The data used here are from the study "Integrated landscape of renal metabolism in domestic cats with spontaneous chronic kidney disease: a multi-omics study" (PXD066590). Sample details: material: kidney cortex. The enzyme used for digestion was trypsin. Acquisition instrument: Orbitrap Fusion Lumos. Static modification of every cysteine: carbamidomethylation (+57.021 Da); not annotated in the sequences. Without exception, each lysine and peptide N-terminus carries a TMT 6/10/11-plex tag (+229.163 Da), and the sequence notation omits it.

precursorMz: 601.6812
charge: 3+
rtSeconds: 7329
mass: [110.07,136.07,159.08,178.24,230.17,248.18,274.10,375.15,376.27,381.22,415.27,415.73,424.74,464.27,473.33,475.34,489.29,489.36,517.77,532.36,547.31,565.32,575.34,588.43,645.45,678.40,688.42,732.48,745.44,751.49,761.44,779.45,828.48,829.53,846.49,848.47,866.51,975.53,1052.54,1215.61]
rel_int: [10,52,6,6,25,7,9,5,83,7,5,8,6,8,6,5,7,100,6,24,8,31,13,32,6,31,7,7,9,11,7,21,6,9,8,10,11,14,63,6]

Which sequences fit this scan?
AYTLTSADYVLK
Certainty: firm, 99%

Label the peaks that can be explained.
[(136.07, "imm(Y)"), (159.08, "internal-SA"), (230.17, "whole tag"), (274.10, "internal-SAD"), (375.15, "internal-TSAD"), (376.27, "y1"), (464.27, "b2"), (489.36, "y2"), (547.31, "b3-H2O"), (565.32, "b3"), (588.43, "y3"), (678.40, "b4"), (751.49, "y4"), (761.44, "b5-H2O"), (779.45, "b5"), (848.47, "b6-H2O"), (1052.54, "b8"), (1215.61, "b9")]

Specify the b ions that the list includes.
b2, b3, b4, b5, b8 and b9.